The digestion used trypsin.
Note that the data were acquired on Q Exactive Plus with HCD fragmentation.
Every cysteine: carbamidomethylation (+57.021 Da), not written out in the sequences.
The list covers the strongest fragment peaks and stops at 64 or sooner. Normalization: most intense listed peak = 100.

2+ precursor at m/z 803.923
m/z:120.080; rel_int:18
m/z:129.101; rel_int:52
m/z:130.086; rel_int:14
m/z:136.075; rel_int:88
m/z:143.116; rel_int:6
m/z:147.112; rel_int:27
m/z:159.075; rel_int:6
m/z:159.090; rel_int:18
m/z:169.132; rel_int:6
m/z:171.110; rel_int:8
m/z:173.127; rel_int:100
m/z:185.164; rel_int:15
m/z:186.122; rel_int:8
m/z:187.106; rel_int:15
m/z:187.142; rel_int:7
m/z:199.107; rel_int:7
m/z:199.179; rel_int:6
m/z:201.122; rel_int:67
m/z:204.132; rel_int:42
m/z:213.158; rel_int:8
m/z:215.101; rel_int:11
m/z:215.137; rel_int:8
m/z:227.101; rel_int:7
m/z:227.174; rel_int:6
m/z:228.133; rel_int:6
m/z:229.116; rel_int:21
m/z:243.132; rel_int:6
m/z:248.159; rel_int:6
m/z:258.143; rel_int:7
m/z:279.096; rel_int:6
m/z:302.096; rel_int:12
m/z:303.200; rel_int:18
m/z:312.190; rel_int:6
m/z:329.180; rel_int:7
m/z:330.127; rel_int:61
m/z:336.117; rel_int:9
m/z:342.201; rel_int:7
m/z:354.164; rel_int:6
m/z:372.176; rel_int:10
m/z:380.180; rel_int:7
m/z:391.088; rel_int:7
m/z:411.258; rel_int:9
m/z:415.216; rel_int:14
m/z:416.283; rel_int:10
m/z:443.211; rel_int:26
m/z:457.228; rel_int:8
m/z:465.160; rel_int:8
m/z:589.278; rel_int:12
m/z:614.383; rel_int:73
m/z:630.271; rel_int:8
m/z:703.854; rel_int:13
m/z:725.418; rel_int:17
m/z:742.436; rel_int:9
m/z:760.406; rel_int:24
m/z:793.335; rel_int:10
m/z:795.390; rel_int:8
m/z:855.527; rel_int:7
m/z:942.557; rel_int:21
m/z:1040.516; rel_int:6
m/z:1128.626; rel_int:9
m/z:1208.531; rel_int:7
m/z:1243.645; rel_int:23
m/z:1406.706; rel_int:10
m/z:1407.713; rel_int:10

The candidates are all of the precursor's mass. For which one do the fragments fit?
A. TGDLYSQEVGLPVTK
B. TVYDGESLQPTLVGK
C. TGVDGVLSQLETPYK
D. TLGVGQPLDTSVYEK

The answer is B. Matches (b and y ions) = 4 for A, 13 for B, 3 for C and 2 for D.

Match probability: 0.99
Peak assignments:
147.112	y1
204.132	y2
303.200	y3
416.283	y4
614.383	y6
742.436	y7
855.527	y8
942.557	y9
1128.626	y11
1243.645	y12
1406.706	y13
703.854	y13++
201.122	b2
129.101	y1-H2O
130.086	y1-NH3
186.122	y2-H2O
187.106	y2-NH3
725.418	y7-NH3
173.127	a2
171.110	PT-CO internal
185.164	LV-CO internal
187.142	TL-CO internal
199.107	PT internal
213.158	LV internal
215.137	TL internal
279.096	YD internal
302.096	DGE internal
312.190	PTL internal
329.180	SLQ internal
336.117	YDG internal
411.258	PTLV internal
465.160	YDGE internal
136.075	imm. Y
1407.713	y13 iso1